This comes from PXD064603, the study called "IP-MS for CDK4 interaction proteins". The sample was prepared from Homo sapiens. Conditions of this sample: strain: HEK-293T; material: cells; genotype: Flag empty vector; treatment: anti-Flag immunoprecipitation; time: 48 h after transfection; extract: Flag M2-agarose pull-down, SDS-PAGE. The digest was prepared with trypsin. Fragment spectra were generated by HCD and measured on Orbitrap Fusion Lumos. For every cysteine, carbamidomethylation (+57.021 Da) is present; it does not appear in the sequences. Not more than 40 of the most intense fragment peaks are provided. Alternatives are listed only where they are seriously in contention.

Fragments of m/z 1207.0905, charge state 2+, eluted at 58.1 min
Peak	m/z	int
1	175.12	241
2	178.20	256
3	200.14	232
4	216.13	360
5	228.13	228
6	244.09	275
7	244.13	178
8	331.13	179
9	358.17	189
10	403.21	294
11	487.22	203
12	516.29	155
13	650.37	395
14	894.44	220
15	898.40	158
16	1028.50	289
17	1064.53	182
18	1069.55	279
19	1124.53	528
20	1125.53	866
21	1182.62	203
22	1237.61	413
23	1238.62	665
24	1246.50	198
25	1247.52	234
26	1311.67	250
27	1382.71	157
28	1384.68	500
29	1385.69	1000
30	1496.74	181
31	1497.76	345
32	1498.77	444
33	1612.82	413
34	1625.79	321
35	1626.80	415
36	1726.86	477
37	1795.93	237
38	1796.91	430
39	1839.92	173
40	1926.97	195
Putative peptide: GQTPYAGIENAEIYNYLIGGNR
Confidence: probable
Molecular formula: C107H161N29O35 | Monoisotopic mass: 2412.1710 Da | Intensity explained: 21% | Cleavages seen: 10 of 21 | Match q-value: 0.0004 | Protein match: Tyrosine-protein kinase receptor TYRO3 (TYRO3, Q06418) | Taxon: Homo sapiens | Order taken from the database: G1-A6, G7-I8, Y14-L17, G19-N21
Fragment ions: 1626.80 is y14 iso1; 1625.79 is y14; 403.21 is y4; 1069.55 is y9; 1311.67 is y11; 175.12 is y1; 1795.93 is y16; 1182.62 is y10; 1496.74 is y13; 1382.71 is y12; 516.29 is y5